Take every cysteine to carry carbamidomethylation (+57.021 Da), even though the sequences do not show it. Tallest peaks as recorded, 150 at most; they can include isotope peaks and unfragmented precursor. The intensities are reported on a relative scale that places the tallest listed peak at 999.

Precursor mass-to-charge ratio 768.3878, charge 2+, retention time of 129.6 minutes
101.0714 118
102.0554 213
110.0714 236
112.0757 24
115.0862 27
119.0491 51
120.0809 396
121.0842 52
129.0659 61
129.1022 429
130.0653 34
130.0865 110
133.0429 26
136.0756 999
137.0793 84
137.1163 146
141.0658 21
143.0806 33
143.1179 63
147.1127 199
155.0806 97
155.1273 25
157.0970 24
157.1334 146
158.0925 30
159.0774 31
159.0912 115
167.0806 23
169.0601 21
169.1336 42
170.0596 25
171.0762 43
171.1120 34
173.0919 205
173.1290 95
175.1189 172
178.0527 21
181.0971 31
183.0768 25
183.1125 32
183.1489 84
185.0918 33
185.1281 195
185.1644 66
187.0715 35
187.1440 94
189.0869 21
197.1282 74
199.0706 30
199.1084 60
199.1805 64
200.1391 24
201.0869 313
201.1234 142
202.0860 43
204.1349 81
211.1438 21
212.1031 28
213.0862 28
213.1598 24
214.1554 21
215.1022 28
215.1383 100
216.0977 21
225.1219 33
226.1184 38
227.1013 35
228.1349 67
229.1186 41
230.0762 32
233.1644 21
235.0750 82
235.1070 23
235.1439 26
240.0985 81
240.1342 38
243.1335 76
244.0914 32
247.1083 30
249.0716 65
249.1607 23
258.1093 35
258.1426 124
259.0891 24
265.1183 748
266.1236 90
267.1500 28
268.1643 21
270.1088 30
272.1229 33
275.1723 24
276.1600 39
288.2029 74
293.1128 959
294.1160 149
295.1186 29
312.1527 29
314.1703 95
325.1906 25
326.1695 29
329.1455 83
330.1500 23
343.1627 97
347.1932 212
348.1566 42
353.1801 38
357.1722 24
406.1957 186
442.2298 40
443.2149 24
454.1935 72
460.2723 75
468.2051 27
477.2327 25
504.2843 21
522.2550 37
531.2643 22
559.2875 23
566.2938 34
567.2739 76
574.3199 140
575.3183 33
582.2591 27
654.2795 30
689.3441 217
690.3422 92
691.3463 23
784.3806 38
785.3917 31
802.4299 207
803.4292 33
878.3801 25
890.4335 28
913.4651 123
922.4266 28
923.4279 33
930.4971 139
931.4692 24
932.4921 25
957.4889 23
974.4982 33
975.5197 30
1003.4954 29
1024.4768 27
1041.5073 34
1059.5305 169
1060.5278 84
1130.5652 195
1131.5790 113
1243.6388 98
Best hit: YELAEQLDNIAEK (0.99)
Modifications: none
Elemental formula: C67H106N16O25
Error: +6.2 ppm
Explained intensity: 64%
Bond coverage: 11 of 12
Protein match: Collagen alpha-3(VI) chain (COL6A3, P12111)
Organism: Homo sapiens
Precursor neutral mass: 1534.761 Da
Order not shown by the fragments: Y1-E2
Identified fragments:
- imm(Q), 101.0714
- imm(E), 102.0554
- y1-18, 129.1022
- y1-17, 130.0865
- imm(Y), 136.0756
- imm(Y)+i, 137.0793
- y1, 147.1127
- internal LA-28, 157.1334
- internal AE-28, 173.0919
- internal AE-18, 183.0768
- internal LA, 185.1281
- internal NI-28, 200.1391
- internal AE, 201.0869
- internal LD-28, 201.1234
- internal EL-28, 215.1383
- internal EL-18, 225.1219
- internal NI, 228.1349
- internal LD, 229.1186
- internal DN, 230.0762
- internal EQ-18, 240.0985
- internal EL, 243.1335
- internal EQ, 258.1093
- y2-18, 258.1426
- a2, 265.1183
- a2+i, 266.1236
- y2, 276.1600
- b2, 293.1128
- b2+i, 294.1160
- b2+2i, 295.1186
- internal ELA, 314.1703
- internal AEQ, 329.1455
- internal AEQ+i, 330.1500
- internal LDN, 343.1627
- y3, 347.1932
- b3, 406.1957
- internal LAEQ, 442.2298
- internal ELAE, 443.2149
- y4, 460.2723
- b4, 477.2327
- y5, 574.3199
- y5+i, 575.3183
- y6, 689.3441
- y6+i, 690.3422
- y6+2i, 691.3463
- y7, 802.4299
- y7+i, 803.4292
- y8-17, 913.4651
- y8, 930.4971
- y9-18, 1041.5073
- y9, 1059.5305
- y9+i, 1060.5278
- y10, 1130.5652
- y11, 1243.6388

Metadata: Organism(s): Homo sapiens. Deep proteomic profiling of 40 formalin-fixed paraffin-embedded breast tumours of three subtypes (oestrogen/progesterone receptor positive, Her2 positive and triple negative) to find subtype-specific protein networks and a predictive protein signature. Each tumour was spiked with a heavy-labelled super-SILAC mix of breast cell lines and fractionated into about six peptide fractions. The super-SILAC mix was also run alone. The sample: material: breast tumour tissue (FFPE) spiked with super-SILAC mix. Fragmentation: HCD.